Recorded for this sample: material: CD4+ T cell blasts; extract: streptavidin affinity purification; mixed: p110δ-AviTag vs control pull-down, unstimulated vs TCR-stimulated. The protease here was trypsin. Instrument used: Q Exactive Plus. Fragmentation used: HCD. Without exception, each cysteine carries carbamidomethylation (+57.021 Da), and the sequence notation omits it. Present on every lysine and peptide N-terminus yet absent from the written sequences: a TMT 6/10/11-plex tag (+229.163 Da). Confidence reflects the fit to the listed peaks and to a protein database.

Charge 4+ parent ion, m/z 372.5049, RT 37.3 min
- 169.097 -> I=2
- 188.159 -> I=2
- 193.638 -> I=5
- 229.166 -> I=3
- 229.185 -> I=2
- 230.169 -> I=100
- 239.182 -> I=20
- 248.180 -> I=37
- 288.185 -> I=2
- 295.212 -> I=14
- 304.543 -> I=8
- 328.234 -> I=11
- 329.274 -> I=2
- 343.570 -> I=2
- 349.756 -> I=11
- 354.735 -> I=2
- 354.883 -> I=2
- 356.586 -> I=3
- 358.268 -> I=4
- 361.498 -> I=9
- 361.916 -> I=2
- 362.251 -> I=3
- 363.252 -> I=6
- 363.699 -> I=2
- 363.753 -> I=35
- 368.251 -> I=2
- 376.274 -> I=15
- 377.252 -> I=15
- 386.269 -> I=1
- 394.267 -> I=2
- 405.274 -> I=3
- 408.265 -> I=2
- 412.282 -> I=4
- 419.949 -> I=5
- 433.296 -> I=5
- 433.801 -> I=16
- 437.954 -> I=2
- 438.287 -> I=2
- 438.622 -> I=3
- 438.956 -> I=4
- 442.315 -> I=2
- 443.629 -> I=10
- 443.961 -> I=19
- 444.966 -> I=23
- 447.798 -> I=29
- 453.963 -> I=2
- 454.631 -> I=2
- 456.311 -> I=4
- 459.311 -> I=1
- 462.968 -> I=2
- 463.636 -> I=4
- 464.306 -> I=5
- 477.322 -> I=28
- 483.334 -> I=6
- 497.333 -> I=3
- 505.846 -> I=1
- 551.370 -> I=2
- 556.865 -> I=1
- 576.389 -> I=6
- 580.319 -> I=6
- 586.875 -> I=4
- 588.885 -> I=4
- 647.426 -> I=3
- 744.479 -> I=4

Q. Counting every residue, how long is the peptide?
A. Its length is 7 residues.

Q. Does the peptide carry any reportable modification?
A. No modifications to list.

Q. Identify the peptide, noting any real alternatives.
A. RKPAVTK (0.99)

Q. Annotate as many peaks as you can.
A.
mz,ion
230.169,tag ion
363.753,b(2)-NH3²⁺
447.798,b(4)-NH3²⁺
477.322,y(2)
376.274,y(1)
304.543,b(4)³⁺
576.389,y(3)
193.638,b(1)²⁺
456.311,b(4)²⁺
412.282,b(3)-NH3²⁺
744.479,y(5)
497.333,b(5)-NH3²⁺
647.426,y(4)
368.251,precursor-NH3⁴⁺
551.370,y(6)²⁺
386.269,b(1)
459.311,y(2)-H2O
505.846,b(5)²⁺

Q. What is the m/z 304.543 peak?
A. m/z 304.543 is labelled b(4)³⁺, which refers to the first 4 residues (RKPA), charge 3+.

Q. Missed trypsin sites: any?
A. The sequence shows 1: after R1.

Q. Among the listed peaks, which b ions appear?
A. b1, b4 and b5.

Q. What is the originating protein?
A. Translocating chain-associated membrane protein 1 (Tram1, Q91V04), residues 336 to 342.